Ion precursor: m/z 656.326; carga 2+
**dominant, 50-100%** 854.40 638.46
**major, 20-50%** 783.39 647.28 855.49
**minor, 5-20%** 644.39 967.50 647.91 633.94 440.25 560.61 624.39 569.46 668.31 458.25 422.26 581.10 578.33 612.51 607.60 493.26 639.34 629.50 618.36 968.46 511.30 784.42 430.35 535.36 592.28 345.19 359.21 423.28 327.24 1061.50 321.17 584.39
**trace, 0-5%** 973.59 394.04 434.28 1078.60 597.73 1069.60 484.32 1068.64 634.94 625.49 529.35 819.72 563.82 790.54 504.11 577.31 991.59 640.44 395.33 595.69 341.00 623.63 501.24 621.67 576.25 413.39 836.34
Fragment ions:
y3: 321.17
y4: 434.28
y6: 668.31
y7: 783.39
y8: 854.40
y9: 967.50
y11²⁺: 578.33
b4: 345.19
b5: 458.25
b6: 529.35
b7: 644.39
b10: 991.59
b11: 1078.60
y8-H2O: 836.34
y11-H2O²⁺: 569.46
b4-H2O: 327.24
b5-H2O: 440.25
b6-H2O: 511.30
a5: 430.35
p-H2O²⁺: 647.28
y7 iso1: 784.42
y8 iso1: 855.49
y9 iso1: 968.46
Candidate: VGSTIADSM(+15.99)LSSK
How sure: 99%
Modified residues: oxidation on M9
Formula: C53H94N14O22S
Monoisotopic mass: 1310.6388 Da
Bond coverage: 8 of 12
Residues the ladder does not order: V1-G2, S3-T4, S8-M9, S12-K13

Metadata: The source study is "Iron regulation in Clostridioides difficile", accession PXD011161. The material is from Clostridioides difficile 050-P50-2011. The study examines how Clostridioides difficile adapts to iron limitation and what role the ferric uptake regulator Fur plays, using transcriptomics, proteomics and metabolomics. Wild type and a fur mutant were grown in minimal medium with low (0.2 µM) or high (15 µM) iron and harvested in exponential phase. Experimental condition: material: cells (cytoplasmic proteome); genotype: wild type; treatment: high iron; dose: 15 µM iron; time: exponential growth phase; medium: Clostridium difficile minimal medium (CDMM). Cleavage enzyme: trypsin. Instrument and fragmentation method: LTQ Orbitrap Elite, CID. Fragment m/z values are accurate only to about 0.5.